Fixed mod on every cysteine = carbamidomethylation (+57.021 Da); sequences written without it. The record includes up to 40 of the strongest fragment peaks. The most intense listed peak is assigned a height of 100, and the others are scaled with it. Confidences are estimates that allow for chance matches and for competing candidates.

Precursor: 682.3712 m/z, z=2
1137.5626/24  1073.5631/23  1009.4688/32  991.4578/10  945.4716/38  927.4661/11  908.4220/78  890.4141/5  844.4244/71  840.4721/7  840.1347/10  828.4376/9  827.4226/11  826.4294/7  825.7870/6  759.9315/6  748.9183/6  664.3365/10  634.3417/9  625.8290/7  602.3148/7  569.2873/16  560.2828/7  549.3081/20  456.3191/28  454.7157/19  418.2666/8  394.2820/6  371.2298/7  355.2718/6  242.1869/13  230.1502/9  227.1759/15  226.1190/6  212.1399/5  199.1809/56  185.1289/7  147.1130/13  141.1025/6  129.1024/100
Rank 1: IIKTPM(+15.99)DMGTIK (confidence 99%)
Calculated monoisotopic mass: 1362.7251 Da; Precursor error: +2.0 ppm; Explained intensity: 83%; Cleavages seen: 8 of 11; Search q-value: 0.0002; Residues the ladder does not order: P5-M6, G9-I11
Annotation: 129.1024 y1-H2O | 147.1130 y1 | 199.1809 a2 | 212.1399 internal KT-H2O | 227.1759 b2 | 230.1502 internal KT | 242.1869 y2-H2O | 355.2718 b3 | 418.2666 y4 | 454.7157 y8^2 | 456.3191 b4 | 549.3081 y5 | 560.2828 y10-H2O^2 | 569.2873 y10^2 | 625.8290 y11^2 | 664.3365 y6 | 844.4244 y8-CH4SO | 890.4141 y8-H2O | 908.4220 y8 | 945.4716 y9-CH4SO | 991.4578 y9-H2O | 1009.4688 y9 | 1073.5631 y10-CH4SO | 1137.5626 y10

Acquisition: The analysed material came from Homo sapiens. The protease here was trypsin. Instrument and fragmentation method: Orbitrap Fusion Lumos, HCD.